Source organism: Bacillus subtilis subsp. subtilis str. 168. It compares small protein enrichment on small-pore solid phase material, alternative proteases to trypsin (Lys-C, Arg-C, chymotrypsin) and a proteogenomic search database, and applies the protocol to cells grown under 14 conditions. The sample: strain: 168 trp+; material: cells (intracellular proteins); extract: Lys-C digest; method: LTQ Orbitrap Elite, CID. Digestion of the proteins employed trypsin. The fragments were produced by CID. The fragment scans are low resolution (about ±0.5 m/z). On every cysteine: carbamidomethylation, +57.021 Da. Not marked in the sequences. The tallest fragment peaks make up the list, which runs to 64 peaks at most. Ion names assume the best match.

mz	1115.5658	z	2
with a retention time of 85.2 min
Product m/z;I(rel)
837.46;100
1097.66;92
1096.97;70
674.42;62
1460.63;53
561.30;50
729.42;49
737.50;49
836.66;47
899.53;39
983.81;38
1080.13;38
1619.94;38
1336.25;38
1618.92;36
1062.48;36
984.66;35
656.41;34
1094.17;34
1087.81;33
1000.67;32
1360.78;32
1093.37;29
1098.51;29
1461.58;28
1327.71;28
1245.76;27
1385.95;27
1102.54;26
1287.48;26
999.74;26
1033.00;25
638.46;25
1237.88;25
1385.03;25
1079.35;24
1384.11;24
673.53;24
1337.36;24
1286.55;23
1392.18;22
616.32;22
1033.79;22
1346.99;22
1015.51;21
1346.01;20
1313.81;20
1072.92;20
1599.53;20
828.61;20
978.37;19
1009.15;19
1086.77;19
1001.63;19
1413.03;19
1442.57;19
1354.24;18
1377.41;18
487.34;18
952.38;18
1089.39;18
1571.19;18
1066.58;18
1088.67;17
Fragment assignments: [(487.34, "y5"), (616.32, "y6"), (729.42, "y7"), (828.61, "y8"), (899.53, "y9"), (1245.76, "y12"), (1360.78, "y13"), (1313.81, "b13-H2O")]
Best hit: VIGIDLGTTN[Deamidated]SCVAVLEGGEPK
Match confidence: 75%
Could also be: VIGIDLGTTNSCVAVLEGGEPK isolated at M+1 [5%]
Deamidation and a 13C precursor both add about 1 Da.
Source protein: Chaperone protein DnaK (dnaK, P17820); Position in protein: 4-25; Precursor neutral mass: 2229.117 Da